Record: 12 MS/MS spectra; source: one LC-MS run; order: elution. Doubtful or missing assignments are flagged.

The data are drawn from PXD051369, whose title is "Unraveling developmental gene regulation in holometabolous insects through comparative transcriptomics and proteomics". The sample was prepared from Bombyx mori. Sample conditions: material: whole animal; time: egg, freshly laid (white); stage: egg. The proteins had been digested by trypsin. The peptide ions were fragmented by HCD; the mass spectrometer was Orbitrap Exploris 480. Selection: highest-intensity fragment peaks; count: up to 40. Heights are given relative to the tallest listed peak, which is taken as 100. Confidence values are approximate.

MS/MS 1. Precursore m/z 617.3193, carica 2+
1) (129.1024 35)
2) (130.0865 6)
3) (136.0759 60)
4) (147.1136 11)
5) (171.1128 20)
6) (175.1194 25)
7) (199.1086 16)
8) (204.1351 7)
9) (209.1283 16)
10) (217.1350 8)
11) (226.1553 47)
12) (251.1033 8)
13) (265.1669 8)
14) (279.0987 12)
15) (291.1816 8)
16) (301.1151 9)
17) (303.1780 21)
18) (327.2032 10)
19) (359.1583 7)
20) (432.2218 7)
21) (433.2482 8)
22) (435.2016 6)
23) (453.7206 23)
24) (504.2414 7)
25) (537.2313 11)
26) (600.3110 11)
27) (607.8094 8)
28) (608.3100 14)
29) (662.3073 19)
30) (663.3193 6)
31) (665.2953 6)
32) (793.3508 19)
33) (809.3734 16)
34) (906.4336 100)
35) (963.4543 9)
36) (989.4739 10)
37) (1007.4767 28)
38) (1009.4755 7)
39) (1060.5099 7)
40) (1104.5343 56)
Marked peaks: 175.1194 = y1 +R; 303.1780 = y2 +Q; 432.2218 = y3 +E; 662.3073 = y5 +TE; 809.3734 = y6 +F; 906.4336 = y7 +P; 453.7206 = y7++; 1007.4767 = y8 +T; 504.2414 = y8++; 1104.5343 = y9 +P; 226.1553 = b2 +KP; 327.2032 = b3 +T; 989.4739 = y8-H2O; 209.1283 = b2-NH3; 607.8094 = parent-H2O++; 608.3100 = parent-NH3++; 171.1128 = internal PT-CO; 199.1086 = internal PT
Putative peptide: KPTPFTEEQR at M+1 [secure, 99%]
PTMs: none
Protein: Dolichyl-diphosphooligosaccharide--protein glycosyltransferase subunit 2 (A0A8R2AKK8)
Observed mass: 1232.624 Da (M+1 peak)

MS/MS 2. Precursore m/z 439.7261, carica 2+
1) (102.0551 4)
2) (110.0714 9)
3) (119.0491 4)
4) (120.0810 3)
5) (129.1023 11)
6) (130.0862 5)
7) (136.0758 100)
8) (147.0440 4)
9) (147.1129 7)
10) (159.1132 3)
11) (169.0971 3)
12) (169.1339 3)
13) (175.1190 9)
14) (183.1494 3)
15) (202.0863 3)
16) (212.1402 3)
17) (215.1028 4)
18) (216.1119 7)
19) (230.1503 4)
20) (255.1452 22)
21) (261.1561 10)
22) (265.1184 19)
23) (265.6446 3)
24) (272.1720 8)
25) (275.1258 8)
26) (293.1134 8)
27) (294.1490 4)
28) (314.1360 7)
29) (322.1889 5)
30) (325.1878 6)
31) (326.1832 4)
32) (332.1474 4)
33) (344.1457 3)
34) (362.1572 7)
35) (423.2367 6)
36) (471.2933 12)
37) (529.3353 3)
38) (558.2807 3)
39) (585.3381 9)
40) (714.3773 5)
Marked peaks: 147.1129 = y1 +K; 261.1561 = y2 +N; 471.2933 = y4 +PL; 585.3381 = y5 +N; 714.3773 = y6 +E; 293.1134 = b2 +YE; 129.1023 = y1-H2O; 130.0862 = y1-NH3; 265.1184 = a2; 325.1878 = internal NPL; 102.0551 = imm(E); 136.0758 = imm(Y)
Putative peptide: YENPLNK at M+1 [secure, 98%]
PTMs: none
Protein: Malic enzyme (100101182, A0A8R2GBT1)
Observed mass: 877.438 Da (M+1 peak)

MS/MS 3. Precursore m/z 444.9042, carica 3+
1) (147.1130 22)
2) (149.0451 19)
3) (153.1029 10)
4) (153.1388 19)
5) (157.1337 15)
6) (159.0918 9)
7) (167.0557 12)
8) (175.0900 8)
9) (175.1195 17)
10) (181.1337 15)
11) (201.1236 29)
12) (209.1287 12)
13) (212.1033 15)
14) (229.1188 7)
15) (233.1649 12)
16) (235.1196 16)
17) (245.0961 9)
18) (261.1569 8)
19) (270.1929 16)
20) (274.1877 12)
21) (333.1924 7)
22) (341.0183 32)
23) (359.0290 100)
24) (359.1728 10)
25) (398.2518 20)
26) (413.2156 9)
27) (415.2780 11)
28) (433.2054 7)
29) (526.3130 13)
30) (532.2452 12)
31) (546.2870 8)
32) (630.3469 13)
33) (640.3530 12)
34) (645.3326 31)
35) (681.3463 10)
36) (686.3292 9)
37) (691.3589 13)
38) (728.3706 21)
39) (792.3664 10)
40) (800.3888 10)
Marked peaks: 147.1130 = y1 +K; 333.1924 = y2 +W; 691.3589 = y5 +PNF; 270.1929 = b2 +RL; 398.2518 = b3 +Q; 526.3130 = b4 +Q; 640.3530 = b5 +N; 159.0918 = imm(W)
Putative peptide: RLQQNPNFWK at M+2 [probable, 85%]
PTMs: none
Protein: Hikeshi-like domain-containing protein (101741726, A0A8R1WL62)
Observed mass: 1331.691 Da (M+2 peak)

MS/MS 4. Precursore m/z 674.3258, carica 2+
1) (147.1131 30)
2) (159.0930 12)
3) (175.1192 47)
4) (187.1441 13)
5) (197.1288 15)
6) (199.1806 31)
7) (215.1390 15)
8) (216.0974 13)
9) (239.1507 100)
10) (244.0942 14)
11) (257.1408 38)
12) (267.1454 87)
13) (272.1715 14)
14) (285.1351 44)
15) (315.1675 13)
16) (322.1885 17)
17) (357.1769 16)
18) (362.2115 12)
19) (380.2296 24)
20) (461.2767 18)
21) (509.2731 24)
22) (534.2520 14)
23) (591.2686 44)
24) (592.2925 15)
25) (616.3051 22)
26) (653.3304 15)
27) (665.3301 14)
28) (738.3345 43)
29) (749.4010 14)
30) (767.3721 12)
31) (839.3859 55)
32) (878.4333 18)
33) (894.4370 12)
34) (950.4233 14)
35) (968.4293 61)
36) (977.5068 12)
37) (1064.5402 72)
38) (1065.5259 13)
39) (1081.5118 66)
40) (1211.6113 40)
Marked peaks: 175.1192 = y1 +R; 534.2520 = y5; 591.2686 = y6 +G; 738.3345 = y7 +F; 839.3859 = y8 +T; 968.4293 = y9 +E; 1081.5118 = y10 +I; 267.1454 = b2 +H[Oxidation]L; 380.2296 = b3 +I; 509.2731 = b4 +E; 950.4233 = y9-H2O; 239.1507 = a2; 665.3301 = parent-H2O++
Putative peptide: H[Oxidation]LIETFGGAAC[Carbamidomethyl]R [favoured, 70%]
Observed mass: 1346.637 Da

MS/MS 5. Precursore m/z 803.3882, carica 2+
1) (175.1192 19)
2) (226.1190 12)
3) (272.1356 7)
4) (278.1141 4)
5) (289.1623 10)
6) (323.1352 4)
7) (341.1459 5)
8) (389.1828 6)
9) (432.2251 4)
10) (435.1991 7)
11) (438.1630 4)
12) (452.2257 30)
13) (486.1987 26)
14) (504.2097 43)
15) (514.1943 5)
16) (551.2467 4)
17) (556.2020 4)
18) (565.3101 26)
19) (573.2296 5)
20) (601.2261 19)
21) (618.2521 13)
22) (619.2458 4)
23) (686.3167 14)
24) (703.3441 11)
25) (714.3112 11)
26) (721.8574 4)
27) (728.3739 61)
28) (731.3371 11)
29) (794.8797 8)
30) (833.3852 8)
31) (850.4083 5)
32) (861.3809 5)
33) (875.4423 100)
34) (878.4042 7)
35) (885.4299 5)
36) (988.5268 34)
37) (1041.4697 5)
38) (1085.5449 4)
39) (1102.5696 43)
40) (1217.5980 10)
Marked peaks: 175.1192 = y1 +R; 289.1623 = y2 +N; 452.2257 = y3 +Y; 565.3101 = y4 +I; 728.3739 = y5 +Y; 875.4423 = y6 +F; 988.5268 = y7 +L; 1102.5696 = y8 +N; 1217.5980 = y9 +D; 721.8574 = y11++ +D[Dehydrated]K; 389.1828 = b3 +YD[Dehydrated]K; 504.2097 = b4 +D; 618.2521 = b5 +N; 731.3371 = b6 +L; 878.4042 = b7 +F; 1041.4697 = b8 +Y; 272.1356 = y2-NH3; 435.1991 = y3-NH3; 1085.5449 = y8-NH3; 486.1987 = b4-H2O; 601.2261 = b5-NH3; 714.3112 = b6-NH3; 861.3809 = b7-NH3; 703.3441 = a6; 850.4083 = a7; 794.8797 = parent-NH3++; 226.1190 = internal D[Dehydrated]K; 278.1141 = internal YN; 341.1459 = internal D[Dehydrated]KD
Putative peptide: YD[Dehydrated]KDNLFYIYNR [probable, 90%]
PTMs: dehydration on D2
Observed mass: 1604.762 Da

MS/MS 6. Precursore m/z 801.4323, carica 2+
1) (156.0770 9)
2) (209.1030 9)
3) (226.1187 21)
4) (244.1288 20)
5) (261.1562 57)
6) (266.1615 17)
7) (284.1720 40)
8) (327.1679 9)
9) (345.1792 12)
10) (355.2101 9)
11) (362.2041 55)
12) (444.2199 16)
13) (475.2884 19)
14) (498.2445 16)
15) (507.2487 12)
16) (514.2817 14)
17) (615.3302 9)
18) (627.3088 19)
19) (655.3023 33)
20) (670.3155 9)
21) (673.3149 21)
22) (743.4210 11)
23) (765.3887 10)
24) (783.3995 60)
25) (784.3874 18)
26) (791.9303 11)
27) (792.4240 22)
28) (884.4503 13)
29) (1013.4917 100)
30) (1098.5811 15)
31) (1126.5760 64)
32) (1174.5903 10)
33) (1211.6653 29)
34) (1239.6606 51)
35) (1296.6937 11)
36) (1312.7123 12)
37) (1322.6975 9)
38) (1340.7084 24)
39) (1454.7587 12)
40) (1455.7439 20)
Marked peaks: 261.1562 = y2 +NK; 362.2041 = y3 +T; 475.2884 = y4 +L; 743.4210 = y13++; 444.2199 = b4; 670.3155 = b6 +PE; 783.3995 = b7 +L; 884.4503 = b8 +T; 1013.4917 = b9 +E; 507.2487 = b9++; 1126.5760 = b10 +I; 1239.6606 = b11 +L; 1340.7084 = b12 +T; 1454.7587 = b13 +N; 244.1288 = y2-NH3; 345.1792 = y3-NH3; 765.3887 = b7-H2O; 498.2445 = b9-H2O++; 1322.6975 = b12-H2O; 1098.5811 = a10; 1211.6653 = a11; 1312.7123 = a12; 791.9303 = parent-H2O++; 792.4240 = parent-NH3++; 355.2101 = internal TRP
Putative peptide: DATRPELTEILTNK at M+1 [secure, 99%]
PTMs: none
Protein: Cellular retinaldehyde-binding protein (732889, Q1HQ95)
Observed mass: 1600.850 Da (M+1 peak)

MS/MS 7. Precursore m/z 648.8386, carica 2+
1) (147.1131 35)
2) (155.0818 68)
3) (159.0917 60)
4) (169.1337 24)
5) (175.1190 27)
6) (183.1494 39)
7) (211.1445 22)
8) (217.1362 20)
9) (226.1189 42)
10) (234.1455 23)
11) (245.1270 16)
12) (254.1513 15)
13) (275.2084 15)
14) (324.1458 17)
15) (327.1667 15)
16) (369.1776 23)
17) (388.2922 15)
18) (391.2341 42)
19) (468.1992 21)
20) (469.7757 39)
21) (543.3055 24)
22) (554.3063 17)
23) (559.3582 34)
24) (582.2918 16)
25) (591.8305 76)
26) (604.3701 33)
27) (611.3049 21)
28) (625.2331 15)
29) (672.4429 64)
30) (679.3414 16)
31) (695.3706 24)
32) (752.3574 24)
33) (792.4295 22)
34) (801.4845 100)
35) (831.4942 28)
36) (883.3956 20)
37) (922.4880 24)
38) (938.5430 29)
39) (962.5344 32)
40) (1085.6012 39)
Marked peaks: 175.1190 = y1 +R; 559.3582 = y5; 672.4429 = y6 +L; 801.4845 = y7 +E; 938.5430 = y8 +H; 469.7757 = y8++; 625.2331 = b5; 245.1270 = y2-NH3; 554.3063 = y9-NH3++; 159.0917 = imm(W)
Putative peptide: GN[Deamidated]WHELAILSR [probable, 95%]
PTMs: deamidation on N2
Observed mass: 1295.663 Da

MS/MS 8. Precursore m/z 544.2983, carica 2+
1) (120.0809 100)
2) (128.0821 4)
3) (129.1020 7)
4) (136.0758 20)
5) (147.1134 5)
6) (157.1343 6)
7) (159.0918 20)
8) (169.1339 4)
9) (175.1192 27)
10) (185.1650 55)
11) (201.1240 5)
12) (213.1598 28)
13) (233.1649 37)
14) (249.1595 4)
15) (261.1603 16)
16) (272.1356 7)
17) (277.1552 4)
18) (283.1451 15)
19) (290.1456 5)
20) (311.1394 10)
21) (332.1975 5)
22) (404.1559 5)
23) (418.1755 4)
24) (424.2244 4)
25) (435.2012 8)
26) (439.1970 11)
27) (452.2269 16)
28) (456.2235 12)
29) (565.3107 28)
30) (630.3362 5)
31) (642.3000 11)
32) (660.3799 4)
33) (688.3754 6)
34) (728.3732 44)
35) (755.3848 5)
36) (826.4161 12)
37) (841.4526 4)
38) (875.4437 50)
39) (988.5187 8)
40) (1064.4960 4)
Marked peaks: 175.1192 = y1 +R; 452.2269 = y3 +YN; 565.3107 = y4 +I; 728.3732 = y5 +Y; 875.4437 = y6 +F; 988.5187 = y7 +L; 213.1598 = b2 +VL; 272.1356 = y2-NH3; 435.2012 = y3-NH3; 185.1650 = a2; 233.1649 = internal LF-CO; 249.1595 = internal YI-CO; 261.1603 = internal LF; 277.1552 = internal YI; 283.1451 = internal FY-CO; 311.1394 = internal FY; 424.2244 = internal LFY; 120.0809 = imm(F); 136.0758 = imm(Y)
Putative peptide: VLFYIYNR [secure, 99%]
PTMs: none
Observed mass: 1086.582 Da

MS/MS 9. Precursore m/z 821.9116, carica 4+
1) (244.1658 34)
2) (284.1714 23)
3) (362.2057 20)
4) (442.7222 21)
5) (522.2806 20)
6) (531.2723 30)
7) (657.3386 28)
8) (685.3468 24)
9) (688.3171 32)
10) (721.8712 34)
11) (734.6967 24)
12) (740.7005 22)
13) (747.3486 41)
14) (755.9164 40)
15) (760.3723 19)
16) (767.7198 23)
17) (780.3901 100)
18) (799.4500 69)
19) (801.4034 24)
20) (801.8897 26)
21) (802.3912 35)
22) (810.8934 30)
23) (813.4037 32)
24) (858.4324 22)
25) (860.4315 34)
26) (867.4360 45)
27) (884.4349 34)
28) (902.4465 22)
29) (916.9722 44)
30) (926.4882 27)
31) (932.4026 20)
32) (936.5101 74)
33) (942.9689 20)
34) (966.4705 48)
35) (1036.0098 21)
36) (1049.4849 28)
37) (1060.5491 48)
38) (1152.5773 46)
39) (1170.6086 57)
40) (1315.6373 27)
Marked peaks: 362.2057 = y3 +SQK; 780.3901 = y7; 966.4705 = y8 +W; 1152.5773 = y10 +SV; 1315.6373 = y11 +Y; 799.4500 = b6; 936.5101 = b7 +H; 760.3723 = b12++; 810.8934 = b13++ +T; 867.4360 = b14++ +L; 916.9722 = b15++ +V; 657.3386 = b16+++ +H; 740.7005 = b18+++ +YS; 801.8897 = b13-H2O++; 802.3912 = b13-NH3++; 858.4324 = b14-H2O++
Putative peptide: [Carbamidomethyl]-FRVEPLHPDQDQTLVHYSVWPYSASQK [outside chance, 15%]; alternatively FRVE[Carbamidomethyl]PLHPDQDQTLVHYSVWPYSASQK [outside chance, 15%]
Observed mass: 3283.617 Da

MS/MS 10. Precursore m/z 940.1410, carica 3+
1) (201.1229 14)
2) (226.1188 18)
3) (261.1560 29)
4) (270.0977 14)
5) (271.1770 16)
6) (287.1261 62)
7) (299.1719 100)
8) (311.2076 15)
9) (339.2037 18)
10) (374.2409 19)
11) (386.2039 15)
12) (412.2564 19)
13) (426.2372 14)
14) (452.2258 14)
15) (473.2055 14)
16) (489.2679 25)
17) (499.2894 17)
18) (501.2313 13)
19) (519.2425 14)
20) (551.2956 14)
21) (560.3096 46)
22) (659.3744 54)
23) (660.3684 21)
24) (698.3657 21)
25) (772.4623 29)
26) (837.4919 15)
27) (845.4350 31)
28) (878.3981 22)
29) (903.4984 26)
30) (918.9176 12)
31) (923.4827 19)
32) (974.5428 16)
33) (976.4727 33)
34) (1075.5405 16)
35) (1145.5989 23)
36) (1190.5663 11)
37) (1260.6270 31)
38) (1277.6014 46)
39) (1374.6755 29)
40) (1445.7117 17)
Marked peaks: 261.1560 = y2 +NK; 374.2409 = y3 +L; 489.2679 = y4 +D; 560.3096 = y5 +A; 659.3744 = y6 +V; 772.4623 = y7 +I; 903.4984 = y8 +M; 974.5428 = y9 +A; 1145.5989 = y11 +GN; 1260.6270 = y12 +N[Deamidated]; 1374.6755 = y13 +N; 1445.7117 = y14 +A; 299.1719 = b3 +ANI; 412.2564 = b4 +I; 499.2894 = b5 +S; 837.4919 = b9; 271.1770 = a3; 201.1229 = internal IS; 226.1188 = internal PAG; 339.2037 = internal PAGI
Putative peptide: ANIISPAGIYASGSAANN[Deamidated]GNAMIVADLNK [probable, 95%]
PTMs: deamidation on N18
Protein: Vanin C-terminal domain-containing protein (A0A8R2M9T4)
Observed mass: 2817.401 Da

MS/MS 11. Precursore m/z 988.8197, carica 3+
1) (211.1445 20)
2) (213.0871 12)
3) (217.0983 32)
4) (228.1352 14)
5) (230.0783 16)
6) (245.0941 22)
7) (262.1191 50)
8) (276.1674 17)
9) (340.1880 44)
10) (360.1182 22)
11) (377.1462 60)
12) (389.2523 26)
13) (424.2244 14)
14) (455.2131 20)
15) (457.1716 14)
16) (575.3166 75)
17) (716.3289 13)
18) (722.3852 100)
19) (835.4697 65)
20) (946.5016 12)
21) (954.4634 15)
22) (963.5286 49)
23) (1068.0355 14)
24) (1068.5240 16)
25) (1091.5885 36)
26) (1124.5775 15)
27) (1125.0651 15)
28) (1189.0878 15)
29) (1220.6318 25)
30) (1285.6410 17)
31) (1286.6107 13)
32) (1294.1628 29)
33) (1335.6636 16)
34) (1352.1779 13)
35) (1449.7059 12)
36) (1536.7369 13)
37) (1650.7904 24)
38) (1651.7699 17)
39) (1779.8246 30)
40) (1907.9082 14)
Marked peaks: 276.1674 = y2 +TR; 389.2523 = y3 +L; 575.3166 = y5 +GE; 722.3852 = y6 +F; 835.4697 = y7 +L; 963.5286 = y8 +Q; 1091.5885 = y9 +Q; 1220.6318 = y10 +E; 1335.6636 = y11 +D; 1449.7059 = y12 +N; 1536.7369 = y13 +S; 1650.7904 = y14 +N; 1779.8246 = y15 +E; 1907.9082 = y16 +K; 954.4634 = y16++; 1068.0355 = y18++ +NL; 1124.5775 = y19++ +I; 1189.0878 = y20++ +E; 1294.1628 = y22++ +PI; 262.1191 = b2 +FN; 377.1462 = b3 +D; 716.3289 = b6 +PIE; 946.5016 = y8-NH3; 1285.6410 = y22-NH3++; 245.0941 = b2-NH3; 360.1182 = b3-NH3; 457.1716 = b4-NH3; 211.1445 = internal PI; 213.0871 = internal DP; 228.1352 = internal IN; 230.0783 = internal ND; 340.1880 = internal PIE; 455.2131 = internal DPIE
Putative peptide: FNDPIEINLKENSNDEQQLFGELTR at M+1 [secure, 99%]
PTMs: none
Protein: 30K protein 24 (101735775, H9B457)
Observed mass: 2963.437 Da (M+1 peak)

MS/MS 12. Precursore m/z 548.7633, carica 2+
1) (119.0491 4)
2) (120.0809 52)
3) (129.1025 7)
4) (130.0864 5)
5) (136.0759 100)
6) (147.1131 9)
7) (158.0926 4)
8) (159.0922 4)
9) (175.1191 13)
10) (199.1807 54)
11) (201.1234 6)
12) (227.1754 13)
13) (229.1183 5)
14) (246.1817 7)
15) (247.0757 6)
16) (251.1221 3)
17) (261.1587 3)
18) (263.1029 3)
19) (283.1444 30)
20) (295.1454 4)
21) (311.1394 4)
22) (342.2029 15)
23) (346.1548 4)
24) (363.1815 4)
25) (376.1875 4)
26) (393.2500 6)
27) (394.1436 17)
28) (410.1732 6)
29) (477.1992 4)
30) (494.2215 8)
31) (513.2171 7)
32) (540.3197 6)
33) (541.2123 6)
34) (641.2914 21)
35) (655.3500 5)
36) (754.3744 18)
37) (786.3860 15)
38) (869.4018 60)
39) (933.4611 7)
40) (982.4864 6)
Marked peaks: 147.1131 = y1 +K; 246.1817 = y2 +V; 393.2500 = y3 +F; 540.3197 = y4 +F; 655.3500 = y5 +N[Deamidated]; 786.3860 = y6 +M; 933.4611 = y7 +F; 311.1394 = b2 +YF; 129.1025 = y1-H2O; 130.0864 = y1-NH3; 283.1444 = a2; 247.0757 = internal MN[Deamidated]; 263.1029 = internal N[Deamidated]F; 295.1454 = internal FF; 394.1436 = internal FMN[Deamidated]; 410.1732 = internal N[Deamidated]FF; 541.2123 = internal FMN[Deamidated]F; 120.0809 = imm(F); 136.0759 = imm(Y)
Putative peptide: YFMN[Deamidated]FFVK [secure, 99%]
PTMs: deamidation on N4
Observed mass: 1095.512 Da